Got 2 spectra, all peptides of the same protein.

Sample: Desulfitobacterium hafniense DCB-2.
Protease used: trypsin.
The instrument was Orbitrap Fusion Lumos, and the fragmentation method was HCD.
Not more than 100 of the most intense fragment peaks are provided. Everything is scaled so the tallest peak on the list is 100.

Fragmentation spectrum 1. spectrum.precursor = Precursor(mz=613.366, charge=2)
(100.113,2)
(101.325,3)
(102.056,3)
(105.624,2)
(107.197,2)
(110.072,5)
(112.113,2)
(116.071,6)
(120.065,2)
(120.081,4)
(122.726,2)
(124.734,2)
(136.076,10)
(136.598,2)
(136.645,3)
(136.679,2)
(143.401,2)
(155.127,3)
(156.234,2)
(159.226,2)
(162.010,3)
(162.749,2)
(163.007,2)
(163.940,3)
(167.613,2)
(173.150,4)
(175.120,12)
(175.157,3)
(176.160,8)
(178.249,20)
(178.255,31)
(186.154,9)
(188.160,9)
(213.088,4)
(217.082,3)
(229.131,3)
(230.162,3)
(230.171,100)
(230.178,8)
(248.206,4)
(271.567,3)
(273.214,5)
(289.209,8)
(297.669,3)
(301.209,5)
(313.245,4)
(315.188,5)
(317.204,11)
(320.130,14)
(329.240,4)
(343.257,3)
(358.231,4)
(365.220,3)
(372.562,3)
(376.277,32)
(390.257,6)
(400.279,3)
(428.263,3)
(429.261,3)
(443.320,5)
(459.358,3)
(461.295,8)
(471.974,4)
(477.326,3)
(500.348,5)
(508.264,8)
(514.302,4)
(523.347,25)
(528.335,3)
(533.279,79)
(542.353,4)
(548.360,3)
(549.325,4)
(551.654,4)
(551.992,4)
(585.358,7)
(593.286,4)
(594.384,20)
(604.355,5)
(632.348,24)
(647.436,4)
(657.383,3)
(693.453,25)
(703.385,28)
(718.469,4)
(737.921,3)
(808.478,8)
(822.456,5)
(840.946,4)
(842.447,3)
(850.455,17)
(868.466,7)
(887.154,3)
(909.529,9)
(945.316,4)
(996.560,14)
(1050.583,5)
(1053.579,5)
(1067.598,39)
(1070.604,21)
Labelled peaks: y_1 +K[+229.1629] (376.28) | y_2 +F (523.35) | y_3 +A (594.38) | y_4 +V (693.45) | y_5 +D (808.48) | y_6 +T (909.53) | b_1 +[+229.1629]-S (317.20) | b_3 +TD (533.28) | b_4 +V (632.35) | b_5 +A (703.39) | b_6 +F (850.46) | a_1 (289.21) | a_2 (390.26) | a_6 (822.46) | parent-H2O^2 (604.36) | imm. F (120.08) | cleaved tag (230.17)
Hits:
* [+229.1629]-STDVAFK[+229.1629] [99%]

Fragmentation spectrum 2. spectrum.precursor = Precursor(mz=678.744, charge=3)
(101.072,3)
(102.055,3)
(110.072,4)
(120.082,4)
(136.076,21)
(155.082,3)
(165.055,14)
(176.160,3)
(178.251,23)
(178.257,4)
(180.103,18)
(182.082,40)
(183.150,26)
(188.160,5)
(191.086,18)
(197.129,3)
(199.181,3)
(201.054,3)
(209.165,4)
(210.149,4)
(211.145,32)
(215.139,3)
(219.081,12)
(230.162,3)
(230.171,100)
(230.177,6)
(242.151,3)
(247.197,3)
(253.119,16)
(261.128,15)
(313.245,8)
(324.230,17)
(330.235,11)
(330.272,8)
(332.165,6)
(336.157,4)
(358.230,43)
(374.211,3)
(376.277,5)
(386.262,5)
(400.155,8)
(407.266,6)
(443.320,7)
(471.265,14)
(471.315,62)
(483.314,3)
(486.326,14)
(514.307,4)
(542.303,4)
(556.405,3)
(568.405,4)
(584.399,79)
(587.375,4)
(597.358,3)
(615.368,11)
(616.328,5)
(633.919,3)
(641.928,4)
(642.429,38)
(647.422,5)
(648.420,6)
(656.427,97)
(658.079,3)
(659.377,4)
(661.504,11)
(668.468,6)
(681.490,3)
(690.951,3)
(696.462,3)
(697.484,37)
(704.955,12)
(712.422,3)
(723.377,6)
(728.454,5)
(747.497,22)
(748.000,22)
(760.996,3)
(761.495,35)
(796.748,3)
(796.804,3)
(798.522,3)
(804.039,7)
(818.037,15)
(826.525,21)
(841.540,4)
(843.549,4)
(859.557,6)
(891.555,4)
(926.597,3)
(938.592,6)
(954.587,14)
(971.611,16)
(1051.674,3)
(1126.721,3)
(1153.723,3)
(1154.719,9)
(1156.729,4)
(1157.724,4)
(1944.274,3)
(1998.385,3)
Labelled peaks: y_1 +Y (182.08) | y_2 +A (253.12) | y_3 +M[+15.9949] (400.16) | y_6 +PLL (723.38) | b_1 +[+229.1629]-Q (358.23) | b_2 +L (471.32) | b_3 +L (584.40) | b_4 +I (697.48) | b_5 +E (826.53) | b_6 +Q (954.59) | b_7^2 +K[+229.1629] (656.43) | b_8^2 +P (704.96) | b_9^2 +L (761.50) | b_10^2 +L (818.04) | b_11^2 +M[+15.9949] (891.56) | y_3-CH4SO (336.16) | y_6-CH4SO (659.38) | b_7-H2O^2 (647.42) | a_1 (330.24) | a_2 (443.32) | a_3 (556.41) | a_6 (926.60) | internal-PL-CO (183.15) | internal-M[+15.9949]A-CO (191.09) | internal-PL (211.15) | internal-M[+15.9949]A (219.08) | internal-LM[+15.9949] (261.13) | internal-PLL (324.23) | internal-LM[+15.9949]A (332.17) | internal-LLM[+15.9949] (374.21) | internal-PLLM[+15.9949] (471.27) | internal-QK[+229.1629] (486.33) | internal-PLLM[+15.9949]A (542.30) | internal-K[+229.1629]PL (568.41) | internal-EQK[+229.1629]-H2O (597.36) | internal-EQK[+229.1629] (615.37) | internal-K[+229.1629]PLL (681.49) | internal-QK[+229.1629]PL (696.46) | internal-EQK[+229.1629]P (712.42) | internal-IEQK[+229.1629] (728.45) | imm. Q (101.07) | imm. E (102.06) | imm. Y (136.08) | cleaved tag (230.17)
Hits:
* [+229.1629]-QLLIEQK[+229.1629]PLLM[+15.9949]AY [99%]

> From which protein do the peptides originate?
Extracellular solute-binding protein family 1 (Dhaf_2583, B8FVA1).

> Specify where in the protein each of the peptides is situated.
QLLIEQKPLLMAY (199-211), STDVAFK (282-288).

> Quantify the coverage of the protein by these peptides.
20 of 349 residues covered (6%).